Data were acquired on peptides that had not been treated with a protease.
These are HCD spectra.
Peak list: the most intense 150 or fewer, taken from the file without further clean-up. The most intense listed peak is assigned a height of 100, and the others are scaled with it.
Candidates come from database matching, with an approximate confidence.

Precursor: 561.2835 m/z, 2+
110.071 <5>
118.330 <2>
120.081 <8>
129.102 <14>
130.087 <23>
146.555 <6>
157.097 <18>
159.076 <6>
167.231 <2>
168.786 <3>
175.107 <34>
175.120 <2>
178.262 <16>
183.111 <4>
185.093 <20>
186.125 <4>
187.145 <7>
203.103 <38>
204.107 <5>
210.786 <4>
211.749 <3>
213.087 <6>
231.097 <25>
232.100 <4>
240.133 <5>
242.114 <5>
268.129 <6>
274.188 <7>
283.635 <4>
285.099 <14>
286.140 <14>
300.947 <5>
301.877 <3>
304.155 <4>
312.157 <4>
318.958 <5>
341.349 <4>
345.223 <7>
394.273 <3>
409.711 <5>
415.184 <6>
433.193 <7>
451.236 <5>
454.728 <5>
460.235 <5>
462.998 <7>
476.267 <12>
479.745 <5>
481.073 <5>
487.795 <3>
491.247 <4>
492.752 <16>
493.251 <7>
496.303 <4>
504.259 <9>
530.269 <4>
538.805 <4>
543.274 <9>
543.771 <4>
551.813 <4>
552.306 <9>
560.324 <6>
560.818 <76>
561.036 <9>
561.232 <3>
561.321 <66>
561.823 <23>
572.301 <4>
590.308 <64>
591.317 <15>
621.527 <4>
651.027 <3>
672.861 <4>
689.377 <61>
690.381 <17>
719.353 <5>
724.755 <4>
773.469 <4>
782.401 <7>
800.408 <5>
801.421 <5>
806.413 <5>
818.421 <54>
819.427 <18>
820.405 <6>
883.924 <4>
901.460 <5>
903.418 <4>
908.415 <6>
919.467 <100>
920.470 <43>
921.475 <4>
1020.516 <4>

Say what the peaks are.
175.107 a2, 185.093 b2-18, 203.103 b2, 204.107 b2 iso1, 213.087 int. TE-18, 231.097 int. TE, 232.100 int. TE iso1, 274.188 y2, 286.140 b3-18, 304.155 b3, 345.223 y3, 409.711 y7^2, 415.184 b4-18, 433.193 b4, 451.236 y8-18^2, 460.235 y8^2, 476.267 y4, 590.308 y5, 591.317 y5 iso1, 689.377 y6, 690.381 y6 iso1, 800.408 y7-18, 818.421 y7, 819.427 y7 iso1, 901.460 y8-18, 919.467 y8, 920.470 y8 iso1, 921.475 y8 iso2, 1020.516 y9

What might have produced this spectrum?
#1 TTTEVNMARV - confident

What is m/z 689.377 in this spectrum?
The peak at m/z 689.377 is y6: the last 6 residues (VNMARV), charge 1+.